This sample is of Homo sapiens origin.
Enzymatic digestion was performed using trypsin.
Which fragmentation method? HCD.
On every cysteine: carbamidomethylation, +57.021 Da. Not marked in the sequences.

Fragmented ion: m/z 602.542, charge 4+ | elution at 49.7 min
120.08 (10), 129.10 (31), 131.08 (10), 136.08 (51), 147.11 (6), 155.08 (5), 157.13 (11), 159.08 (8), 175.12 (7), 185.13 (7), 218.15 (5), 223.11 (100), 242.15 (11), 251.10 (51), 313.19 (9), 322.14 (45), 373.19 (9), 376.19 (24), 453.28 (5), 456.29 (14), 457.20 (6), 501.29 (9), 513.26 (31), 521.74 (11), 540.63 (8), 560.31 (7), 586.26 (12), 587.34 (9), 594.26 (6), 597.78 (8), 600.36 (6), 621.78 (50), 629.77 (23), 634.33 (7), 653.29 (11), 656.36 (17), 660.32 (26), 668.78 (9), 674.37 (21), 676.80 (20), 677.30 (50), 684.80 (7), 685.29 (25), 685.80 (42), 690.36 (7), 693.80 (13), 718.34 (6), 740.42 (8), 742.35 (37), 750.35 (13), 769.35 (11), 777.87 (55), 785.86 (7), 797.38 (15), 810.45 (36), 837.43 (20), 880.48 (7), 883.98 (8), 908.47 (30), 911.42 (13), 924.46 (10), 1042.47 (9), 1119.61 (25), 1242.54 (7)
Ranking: {"RVSIMSYALQAEM(ox)NHFHSNR": 0.98}
Mods: oxidation on M13 | Elemental formula: C102H159N33O31S2 | Backbone bonds with an ion: 14 of 19 | Protein: Sorting nexin-9 (SNX9, Q9Y5X1) | Residues: 540-559 | Neutral mass: 2406.139 Da | Order taken from the database: R1-I4, E12-M13, S18-N19
Ion assignments: F immonium = 120.08 | Y immonium = 136.08 | y1 = 175.12 | int. ALQ = 313.19 | int. SYA = 322.14 | y3 = 376.19 | b4 = 456.29 | y4 = 513.26 | b5 = 587.34 | y9++ = 594.26 | y10-CH4SO++ = 597.78 | y10++ = 629.77 | b6-H2O = 656.36 | y5 = 660.32 | b6 = 674.37 | y11-H2O++ = 684.80 | y11-NH3++ = 685.29 | y11++ = 693.80 | y12-CH4SO++ = 718.34 | y12++ = 750.35 | y13++ = 785.86 | y6 = 797.38 | b7 = 837.43 | a8 = 880.48 | b8 = 908.47 | y7 = 911.42